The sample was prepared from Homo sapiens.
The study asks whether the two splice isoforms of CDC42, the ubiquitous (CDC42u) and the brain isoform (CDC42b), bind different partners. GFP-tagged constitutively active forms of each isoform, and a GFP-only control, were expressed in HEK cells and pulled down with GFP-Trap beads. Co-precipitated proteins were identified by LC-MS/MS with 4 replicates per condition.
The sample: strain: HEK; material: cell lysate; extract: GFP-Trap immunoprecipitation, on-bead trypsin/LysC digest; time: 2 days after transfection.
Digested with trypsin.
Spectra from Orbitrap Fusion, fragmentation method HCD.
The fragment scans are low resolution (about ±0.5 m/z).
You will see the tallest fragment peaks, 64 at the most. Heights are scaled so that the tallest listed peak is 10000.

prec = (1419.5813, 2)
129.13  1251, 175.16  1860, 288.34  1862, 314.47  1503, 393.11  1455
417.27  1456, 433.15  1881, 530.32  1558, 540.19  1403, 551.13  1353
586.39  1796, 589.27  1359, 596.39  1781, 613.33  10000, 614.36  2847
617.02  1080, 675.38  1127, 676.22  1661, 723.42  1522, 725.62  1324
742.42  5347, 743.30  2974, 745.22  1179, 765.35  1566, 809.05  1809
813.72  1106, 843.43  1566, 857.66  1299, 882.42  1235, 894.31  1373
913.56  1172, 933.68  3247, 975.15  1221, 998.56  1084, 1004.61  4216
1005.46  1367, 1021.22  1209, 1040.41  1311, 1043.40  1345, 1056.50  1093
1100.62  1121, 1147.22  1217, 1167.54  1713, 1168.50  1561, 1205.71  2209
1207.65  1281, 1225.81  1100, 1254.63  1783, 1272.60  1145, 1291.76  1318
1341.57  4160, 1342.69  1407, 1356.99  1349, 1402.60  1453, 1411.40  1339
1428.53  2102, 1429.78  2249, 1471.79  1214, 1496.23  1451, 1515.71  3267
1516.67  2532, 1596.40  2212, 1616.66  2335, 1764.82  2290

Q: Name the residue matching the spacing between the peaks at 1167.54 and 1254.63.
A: Gap: 87.09 | Match: serine (S) | Residue mass: 87.03

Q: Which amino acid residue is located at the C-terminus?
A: R, that is, arginine.

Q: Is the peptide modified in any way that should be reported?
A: No reportable modification.

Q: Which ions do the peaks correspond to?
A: {"175.16": "y1", "288.34": "y2", "417.27": "y3", "613.33": "y5", "742.42": "y6", "1004.61": "y8", "1167.54": "y9", "1254.63": "y10", "1341.57": "y11", "1428.53": "y12", "1515.71": "y13", "1616.66": "y14", "809.05": "y14++", "882.42": "y15++", "393.11": "b3", "596.39": "y5-NH3", "998.56": "y17-H2O++", "894.31": "b8-H2O", "614.36": "y5 iso1", "743.30": "y6 iso1", "1005.46": "y8 iso1", "1168.50": "y9 iso1", "1342.69": "y11 iso1", "1516.67": "y13 iso1"}

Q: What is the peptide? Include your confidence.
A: YNDDSDDSYFTSSSSYFDEPVELR
Estimated probability: 99%